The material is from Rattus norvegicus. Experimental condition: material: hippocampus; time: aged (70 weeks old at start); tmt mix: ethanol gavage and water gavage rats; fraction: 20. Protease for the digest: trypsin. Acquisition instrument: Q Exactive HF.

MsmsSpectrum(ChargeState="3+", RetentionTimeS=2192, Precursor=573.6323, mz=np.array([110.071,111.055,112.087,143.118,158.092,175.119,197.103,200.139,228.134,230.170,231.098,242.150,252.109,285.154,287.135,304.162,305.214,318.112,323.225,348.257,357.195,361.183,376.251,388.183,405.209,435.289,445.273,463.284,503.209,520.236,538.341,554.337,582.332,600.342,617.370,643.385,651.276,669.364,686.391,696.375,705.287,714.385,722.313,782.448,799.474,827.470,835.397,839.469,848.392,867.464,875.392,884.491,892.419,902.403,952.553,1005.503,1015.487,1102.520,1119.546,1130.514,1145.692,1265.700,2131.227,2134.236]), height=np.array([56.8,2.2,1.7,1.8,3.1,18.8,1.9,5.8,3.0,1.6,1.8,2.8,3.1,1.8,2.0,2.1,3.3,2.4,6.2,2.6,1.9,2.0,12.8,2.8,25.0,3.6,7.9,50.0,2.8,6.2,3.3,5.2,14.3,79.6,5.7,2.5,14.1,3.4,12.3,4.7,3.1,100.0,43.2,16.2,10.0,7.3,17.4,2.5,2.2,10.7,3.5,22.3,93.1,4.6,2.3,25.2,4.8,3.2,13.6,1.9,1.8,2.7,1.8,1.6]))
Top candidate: (tmtpro)-ASHNIGIAMDTER, 0.99
Modifications: a TMTpro tag on the N-terminus
Formula: C65[13C]7H120N20[15N]2O24S
Theoretical neutral mass: 1717.8742 Da
Mass error: +0.5 ppm
Matched intensity: 90%
Bond coverage: 12 of 12
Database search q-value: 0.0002
Protein: Dihydrolipoamide acetyltransferase component of pyruvate dehydrogenase complex (Dbt, F7EMY8)
Location: 340-352
Species: Rattus norvegicus
Ion assignments: {"110.071": "imm H", "112.087": "imm R-NH3", "158.092": "y1-NH3+", "175.119": "y1+", "200.139": "internal NI-CO", "228.134": "internal NI", "231.098": "internal TE", "242.150": "internal GIA", "252.109": "y4-NH3++", "285.154": "internal NIG", "287.135": "y2-NH3+", "304.162": "y2+", "305.214": "whole tag", "318.112": "internal AMD", "348.257": "a1+", "376.251": "b1+", "388.183": "y3-NH3+", "405.209": "y3+", "435.289": "a2+", "445.273": "b2-H2O+", "463.284": "b2+", "503.209": "y4-NH3+", "520.236": "y4+", "582.332": "b3-H2O+", "600.342": "b3+", "651.276": "y5+", "686.391": "a4+", "696.375": "b4-H2O+", "705.287": "y6-NH3+", "714.385": "b4+", "722.313": "y6+", "799.474": "a5+", "827.470": "b5+", "835.397": "y7+", "867.464": "b6-NH3+", "875.392": "y8-NH3+", "884.491": "b6+", "892.419": "y8+", "1005.503": "y9+", "1102.520": "y10-NH3+", "1119.546": "y10+"}